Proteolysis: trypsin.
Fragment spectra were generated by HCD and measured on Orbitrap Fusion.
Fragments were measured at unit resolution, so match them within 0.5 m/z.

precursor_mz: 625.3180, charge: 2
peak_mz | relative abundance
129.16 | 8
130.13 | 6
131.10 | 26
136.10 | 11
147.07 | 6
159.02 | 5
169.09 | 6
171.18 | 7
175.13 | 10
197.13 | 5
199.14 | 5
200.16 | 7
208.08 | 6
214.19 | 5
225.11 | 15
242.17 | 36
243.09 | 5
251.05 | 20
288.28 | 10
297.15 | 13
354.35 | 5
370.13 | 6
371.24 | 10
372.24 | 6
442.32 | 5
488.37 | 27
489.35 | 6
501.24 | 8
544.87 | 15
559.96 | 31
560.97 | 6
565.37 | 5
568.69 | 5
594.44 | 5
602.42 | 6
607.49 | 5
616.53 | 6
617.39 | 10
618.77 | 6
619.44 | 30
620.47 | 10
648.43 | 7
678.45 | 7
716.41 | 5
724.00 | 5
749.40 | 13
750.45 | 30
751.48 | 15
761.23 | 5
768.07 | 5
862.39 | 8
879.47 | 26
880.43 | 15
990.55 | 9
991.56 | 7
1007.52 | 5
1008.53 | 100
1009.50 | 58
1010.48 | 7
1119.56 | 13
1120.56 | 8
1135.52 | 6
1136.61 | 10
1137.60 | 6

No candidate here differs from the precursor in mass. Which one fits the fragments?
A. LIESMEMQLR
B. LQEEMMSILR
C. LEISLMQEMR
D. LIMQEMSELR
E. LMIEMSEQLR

B fits best. Match counts for b and y ions: 4 for A, 11 for B, 5 for C, 4 for D and 6 for E.

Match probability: 99%
Peaks accounted for: 175.13 is y1+, 288.28 is y2+, 488.37 is y4+, 619.44 is y5+, 750.45 is y6+, 879.47 is y7+, 1008.53 is y8+, 1136.61 is y9+, 242.17 is b2+, 371.24 is b3+, 602.42 is y5-NH3+, 862.39 is y7-NH3+, 990.55 is y8-H2O+, 1119.56 is y9-NH3+, 559.96 is y9-H2O++, 225.11 is b2-NH3+, 354.35 is b3-NH3+, 214.19 is a2+, 616.53 is precursor-H2O++, 489.35 is y4+ 13C, 620.47 is y5+ 13C, 751.48 is y6+ 13C, 880.43 is y7+ 13C, 1009.50 is y8+ 13C, 1120.56 is y9-NH3+ 13C, 1137.60 is y9+ 13C